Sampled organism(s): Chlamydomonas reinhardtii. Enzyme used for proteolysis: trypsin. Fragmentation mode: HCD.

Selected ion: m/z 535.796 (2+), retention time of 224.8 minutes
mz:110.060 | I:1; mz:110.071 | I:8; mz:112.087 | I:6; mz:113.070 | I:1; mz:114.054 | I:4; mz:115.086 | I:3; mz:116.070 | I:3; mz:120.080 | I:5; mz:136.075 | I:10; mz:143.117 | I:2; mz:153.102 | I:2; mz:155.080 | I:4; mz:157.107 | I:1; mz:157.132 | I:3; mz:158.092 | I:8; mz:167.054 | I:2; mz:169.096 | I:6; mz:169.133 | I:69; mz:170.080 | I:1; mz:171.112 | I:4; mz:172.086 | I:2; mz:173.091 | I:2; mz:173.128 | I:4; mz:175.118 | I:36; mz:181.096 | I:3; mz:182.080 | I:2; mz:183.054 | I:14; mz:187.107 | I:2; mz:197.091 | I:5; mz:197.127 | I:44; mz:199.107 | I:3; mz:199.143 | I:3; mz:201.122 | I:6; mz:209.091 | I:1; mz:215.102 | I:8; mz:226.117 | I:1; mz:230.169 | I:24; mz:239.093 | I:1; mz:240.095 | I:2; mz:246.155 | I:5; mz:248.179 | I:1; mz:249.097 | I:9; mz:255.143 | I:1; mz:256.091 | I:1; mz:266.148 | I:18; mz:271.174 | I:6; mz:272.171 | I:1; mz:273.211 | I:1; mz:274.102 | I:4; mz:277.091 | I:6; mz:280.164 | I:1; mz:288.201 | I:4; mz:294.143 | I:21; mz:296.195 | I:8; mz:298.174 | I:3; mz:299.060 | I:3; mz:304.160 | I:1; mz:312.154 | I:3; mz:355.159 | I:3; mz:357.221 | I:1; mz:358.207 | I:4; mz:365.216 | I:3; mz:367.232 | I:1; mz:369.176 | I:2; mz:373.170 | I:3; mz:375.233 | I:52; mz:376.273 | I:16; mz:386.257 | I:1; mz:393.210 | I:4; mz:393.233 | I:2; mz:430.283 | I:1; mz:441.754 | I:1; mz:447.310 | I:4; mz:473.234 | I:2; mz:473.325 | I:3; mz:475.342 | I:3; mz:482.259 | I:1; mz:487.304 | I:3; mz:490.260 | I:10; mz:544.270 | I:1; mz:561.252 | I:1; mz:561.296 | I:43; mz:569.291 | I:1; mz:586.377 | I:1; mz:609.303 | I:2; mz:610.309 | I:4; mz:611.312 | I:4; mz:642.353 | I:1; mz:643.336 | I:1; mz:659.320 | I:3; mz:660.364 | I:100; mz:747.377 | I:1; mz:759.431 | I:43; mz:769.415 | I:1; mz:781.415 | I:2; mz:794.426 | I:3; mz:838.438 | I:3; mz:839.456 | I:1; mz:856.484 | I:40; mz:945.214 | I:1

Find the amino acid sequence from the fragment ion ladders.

The precursor at m/z 535.796, charge 2+, has a neutral mass of 1069.577 Da.

The y series is read from the C-terminus and starts from water plus a proton (19.018):
y1 175.118: +156.100 = R
y2 288.201: +113.083 = L/I
y3 375.233: +87.032 = S
y4 490.260: +115.027 = D
y5 561.296: +71.036 = A
y6 660.364: +99.068 = V
y7 759.431: +99.067 = V
y8 856.484: +97.053 = P
From the last y ion to the whole peptide (MH+): 214.10 = maybe D + V; order not shown

Stepping through the b ions from the N-terminus, beginning from a proton (1.007):
b1 114.054: +113.047 = A with the terminal +42.01
b2 215.102: +101.048 = T
b3 312.154: +97.052 = P

The peptide comes out as (+42.01)-ATPVVADSIR, calculated mass 1069.577 Da. Telling L from I takes more than these masses.

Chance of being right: 0.99
Assigned peaks:
imm R-NH3 112.087
b(1) 114.054
int. VA-CO 143.117
y(1)-H2O 157.107
y(1)-NH3 158.092
int. PV-CO 169.133
int. VA 171.112
int. SI-CO 173.128
y(1) 175.118
int. TP-H2O 181.096
a(2) 187.107
b(2)-H2O 197.091
int. PV 197.127
int. TP 199.107
int. VV 199.143
int. SI 201.122
b(2) 215.102
int. ADS-H2O 256.091
y(2)-NH3 271.174
int. ADS 274.102
int. TPV-H2O 280.164
y(2) 288.201
b(3)-H2O 294.143
int. PVV 296.195
int. TPV 298.174
b(3) 312.154
y(3)-H2O 357.221
y(3)-NH3 358.207
int. PVVA 367.232
int. VADS 373.170
y(3) 375.233
b(4)-H2O 393.210
y(4)-NH3 473.234
int. PVVAD 482.259
y(4) 490.260
y(5)-NH3 544.270
y(5) 561.296
int. PVVADS 569.291
y(6)-H2O 642.353
y(6)-NH3 643.336
y(6) 660.364
y(7) 759.431
y(8)-NH3 839.456
y(8) 856.484